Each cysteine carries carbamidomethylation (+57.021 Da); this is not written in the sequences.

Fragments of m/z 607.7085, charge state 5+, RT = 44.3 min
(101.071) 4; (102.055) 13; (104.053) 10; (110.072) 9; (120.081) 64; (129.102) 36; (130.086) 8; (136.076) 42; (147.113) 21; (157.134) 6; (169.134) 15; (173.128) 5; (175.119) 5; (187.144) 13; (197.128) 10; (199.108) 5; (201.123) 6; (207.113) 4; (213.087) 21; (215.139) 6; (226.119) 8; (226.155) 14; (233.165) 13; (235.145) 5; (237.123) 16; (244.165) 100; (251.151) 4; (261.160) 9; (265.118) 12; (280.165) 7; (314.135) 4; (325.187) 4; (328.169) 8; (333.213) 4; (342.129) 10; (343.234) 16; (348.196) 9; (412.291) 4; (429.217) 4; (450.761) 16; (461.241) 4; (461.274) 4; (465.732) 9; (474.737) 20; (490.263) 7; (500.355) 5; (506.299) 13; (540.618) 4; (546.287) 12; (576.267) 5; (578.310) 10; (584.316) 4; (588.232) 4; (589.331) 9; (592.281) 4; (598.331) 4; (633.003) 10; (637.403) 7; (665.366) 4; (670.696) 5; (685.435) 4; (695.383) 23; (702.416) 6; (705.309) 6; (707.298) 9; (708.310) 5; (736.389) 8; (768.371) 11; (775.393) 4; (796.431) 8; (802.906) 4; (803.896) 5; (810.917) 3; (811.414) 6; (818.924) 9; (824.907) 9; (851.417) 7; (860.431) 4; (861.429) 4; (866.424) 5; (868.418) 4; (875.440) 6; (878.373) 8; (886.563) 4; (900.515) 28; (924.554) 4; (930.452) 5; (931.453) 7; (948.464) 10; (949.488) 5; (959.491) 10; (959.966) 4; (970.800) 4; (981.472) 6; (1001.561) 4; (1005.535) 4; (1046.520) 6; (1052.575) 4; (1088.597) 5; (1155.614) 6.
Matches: {"MPVTYDNGFLFIHTDKPVYTPHQSVK": "99%"}
Modifications: none
Molecular formula: C141H208N34O39S
Calculated mass: 3033.5059 Da
Precursor mass error: +0.1 ppm
Intensity explained: 37%
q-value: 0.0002
Peak labels: 120.081 imm(F), 136.076 imm(Y), 129.102 y1-H2O, 695.383 y6, 147.113 y1, 546.287 y14+++, 768.371 b13++, 959.491 y8, 633.003 y16+++, 578.310 y10++, 104.053 imm(M), 110.072 imm(H), 818.924 y14++, 348.196 y6++, 130.086 y1-NH3, 328.169 b3, 796.431 y7, 878.373 b8, 931.453 b16-H2O++, 1155.614 y10, 670.696 y17+++, 930.452 b24+++, 576.267 PVTYD internal, 461.274 y4, 101.071 imm(Q), 461.241 PVTY internal, 429.217 b4, 592.281 b5, 598.331 y5, 333.213 y3, 1005.535 y17++

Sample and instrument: The protease used was trypsin. Source instrument: Q Exactive HF-X.